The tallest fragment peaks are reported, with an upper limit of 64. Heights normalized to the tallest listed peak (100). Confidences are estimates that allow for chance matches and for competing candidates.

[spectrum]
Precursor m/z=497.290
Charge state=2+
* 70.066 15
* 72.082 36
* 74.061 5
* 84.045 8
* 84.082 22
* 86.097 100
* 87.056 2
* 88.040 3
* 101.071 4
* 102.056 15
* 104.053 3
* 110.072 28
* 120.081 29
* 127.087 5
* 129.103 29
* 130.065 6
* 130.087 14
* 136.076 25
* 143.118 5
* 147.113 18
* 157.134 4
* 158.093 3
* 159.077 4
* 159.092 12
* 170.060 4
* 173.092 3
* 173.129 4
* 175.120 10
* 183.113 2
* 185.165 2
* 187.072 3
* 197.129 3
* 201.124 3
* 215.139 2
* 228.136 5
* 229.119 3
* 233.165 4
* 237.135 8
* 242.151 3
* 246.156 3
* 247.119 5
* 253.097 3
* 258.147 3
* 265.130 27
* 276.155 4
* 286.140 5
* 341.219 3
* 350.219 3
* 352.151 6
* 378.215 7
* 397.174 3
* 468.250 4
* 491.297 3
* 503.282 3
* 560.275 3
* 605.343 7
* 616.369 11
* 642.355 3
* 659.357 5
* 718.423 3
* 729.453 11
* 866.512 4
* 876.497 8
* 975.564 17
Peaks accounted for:
y1: 147.113
y2: 276.155
y4: 503.282
y5: 616.369
y6: 729.453
y7: 866.512
b2: 265.130
b3: 378.215
b4: 491.297
b4(2+): 246.156
b5: 605.343
b6: 718.423
y1-H2O: 129.103
y1-NH3: 130.087
y2-H2O: 258.147
b2-H2O: 247.119
a2: 237.135
a3: 350.219
internal-IN: 228.136
internal-IIN: 341.219
Imm-V: 72.082
Imm-E-H2O: 84.045
Imm-K-NH3: 84.082
Imm-L/I: 86.097
Imm-N: 87.056
Imm-E: 102.056
Imm-H: 110.072
Rank 1: (fo)-VHIINLEK - 0.90
Molecular formula: C45H76N12O13 | Calculated monoisotopic mass: 992.5655 Da | Explained intensity: 63% | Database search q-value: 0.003 | Protein match: Small ribosomal subunit protein uS2 (rpsB, A0A176X538) | Position in protein: 38-45 | Taxon: Enterobacter cloacae | Observed mass: 992.565 Da | Order not shown by the fragments: none

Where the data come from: Sample: Enterobacter cloacae. Sample conditions: strain: ATCC 23355; material: cell lysate; extract: streptavidin enrichment of click-labelled proteins. The peptides result from digestion with trypsin. MS used: Q Exactive Plus. The peak lists were processed by MaxQuant, which moves fragments of known charge to their 1+ m/z.